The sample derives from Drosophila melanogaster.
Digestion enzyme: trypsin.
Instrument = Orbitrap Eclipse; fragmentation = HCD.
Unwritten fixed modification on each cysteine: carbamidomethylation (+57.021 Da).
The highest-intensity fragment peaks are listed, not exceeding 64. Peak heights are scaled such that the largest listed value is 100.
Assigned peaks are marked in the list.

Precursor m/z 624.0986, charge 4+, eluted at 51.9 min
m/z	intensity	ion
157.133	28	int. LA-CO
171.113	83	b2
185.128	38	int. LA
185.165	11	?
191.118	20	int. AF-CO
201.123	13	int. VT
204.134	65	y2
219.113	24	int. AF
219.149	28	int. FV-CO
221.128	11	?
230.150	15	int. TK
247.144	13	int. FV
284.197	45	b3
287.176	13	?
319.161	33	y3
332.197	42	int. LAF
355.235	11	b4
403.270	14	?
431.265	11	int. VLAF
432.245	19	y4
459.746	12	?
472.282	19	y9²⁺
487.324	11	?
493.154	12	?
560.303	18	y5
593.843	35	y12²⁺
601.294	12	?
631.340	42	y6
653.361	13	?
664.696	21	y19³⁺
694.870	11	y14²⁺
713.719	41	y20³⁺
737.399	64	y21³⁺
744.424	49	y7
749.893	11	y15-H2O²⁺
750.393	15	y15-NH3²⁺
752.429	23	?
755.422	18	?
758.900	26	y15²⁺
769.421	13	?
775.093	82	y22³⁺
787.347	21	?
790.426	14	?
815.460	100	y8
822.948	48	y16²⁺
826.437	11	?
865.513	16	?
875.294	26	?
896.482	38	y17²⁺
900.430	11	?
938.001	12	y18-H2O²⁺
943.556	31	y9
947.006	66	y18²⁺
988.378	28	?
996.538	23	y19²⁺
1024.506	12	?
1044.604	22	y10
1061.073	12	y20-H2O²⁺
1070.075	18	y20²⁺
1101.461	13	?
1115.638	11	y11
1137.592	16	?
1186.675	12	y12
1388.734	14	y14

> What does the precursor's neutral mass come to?
The m/z less the proton mass (1.00728), all multiplied by 4, is 2492.365 Da.

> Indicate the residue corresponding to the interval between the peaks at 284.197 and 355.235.
Gap: 71.038 | Match: alanine (A) | Residue mass: 71.037

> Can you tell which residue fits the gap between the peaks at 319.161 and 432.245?
The difference is 113.084, which corresponds to leucine or isoleucine (L/I), residue mass 113.084.

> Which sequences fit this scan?
AVLAFVTFKQSDAATKALAQLDGK (confidence 99%)

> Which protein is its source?
DNA-binding protein modulo (mod, P13469), residues 378 to 401.

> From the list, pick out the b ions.
b2, b3 and b4.

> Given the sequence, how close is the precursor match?
+0.6 ppm, based on a calculated m/z of 624.0982.

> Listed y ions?
y2, y3, y4, y5, y6, y7, y8, y9, y10, y11, y12, y14, y15, y16, y17, y18, y19, y20, y21 and y22.